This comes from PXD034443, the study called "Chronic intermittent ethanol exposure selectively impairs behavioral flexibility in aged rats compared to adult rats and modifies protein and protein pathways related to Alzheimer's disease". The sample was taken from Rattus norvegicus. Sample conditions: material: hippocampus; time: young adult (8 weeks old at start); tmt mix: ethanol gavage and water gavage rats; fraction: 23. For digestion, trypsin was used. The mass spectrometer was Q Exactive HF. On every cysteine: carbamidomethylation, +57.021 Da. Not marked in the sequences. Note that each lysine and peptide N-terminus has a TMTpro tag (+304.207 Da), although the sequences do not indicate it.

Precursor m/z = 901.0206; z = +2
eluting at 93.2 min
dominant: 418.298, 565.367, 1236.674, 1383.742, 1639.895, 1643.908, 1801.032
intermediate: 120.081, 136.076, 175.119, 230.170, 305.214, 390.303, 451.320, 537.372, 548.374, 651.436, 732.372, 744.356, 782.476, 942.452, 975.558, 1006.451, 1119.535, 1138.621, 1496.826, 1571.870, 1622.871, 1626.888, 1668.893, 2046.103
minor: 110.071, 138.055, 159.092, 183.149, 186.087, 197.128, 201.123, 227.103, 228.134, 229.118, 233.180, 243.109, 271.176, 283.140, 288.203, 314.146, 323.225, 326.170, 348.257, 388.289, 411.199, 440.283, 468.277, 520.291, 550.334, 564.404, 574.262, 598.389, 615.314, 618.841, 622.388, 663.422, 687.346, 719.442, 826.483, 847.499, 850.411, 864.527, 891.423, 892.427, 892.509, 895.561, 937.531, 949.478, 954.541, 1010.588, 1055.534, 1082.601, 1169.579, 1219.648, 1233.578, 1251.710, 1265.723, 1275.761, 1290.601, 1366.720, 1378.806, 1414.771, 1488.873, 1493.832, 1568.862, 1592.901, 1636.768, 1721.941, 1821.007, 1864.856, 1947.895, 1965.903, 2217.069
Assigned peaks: 175.119 (y1 +R) | 288.203 (y2 +L) | 550.334 (y4 +YV) | 663.422 (y5 +L) | 826.483 (y6 +Y) | 954.541 (y7 +Q) | 1082.601 (y8 +Q) | 1236.674 (y10 +PG) | 618.841 (y10++) | 1383.742 (y11 +F) | 418.298 (b1 +L) | 565.367 (b2 +F) | 719.442 (b4 +PG) | 847.499 (b5 +Q) | 975.558 (b6 +Q) | 1138.621 (b7 +Y) | 1251.710 (b8 +L) | 1414.771 (b9 +Y) | 271.176 (y2-NH3) | 1219.648 (y10-NH3) | 1366.720 (y11-NH3) | 390.303 (a1) | 537.372 (a2) | 892.509 (precursor-NH3++) | 1801.032 (precursor) | 283.140 (int. PGQ) | 314.146 (int. GQQ) | 411.199 (int. PGQQ) | 574.262 (int. PGQQY) | 687.346 (int. PGQQYL) | 120.081 (immonium F) | 136.076 (immonium Y) | 305.214 (tag ion)
Sequence: LFPGQQYLYVLR [0.99]
Modified residues: only the fixed ones
Molecular formula: C81[13C]7H134N18[15N]2O20
Monoisotopic mass: 1800.0259 Da
Intensity explained: 44%
Backbone bonds with an ion: 10 of 11
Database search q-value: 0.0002
Protein's organism: Rattus norvegicus
Observed mass: 1800.027 Da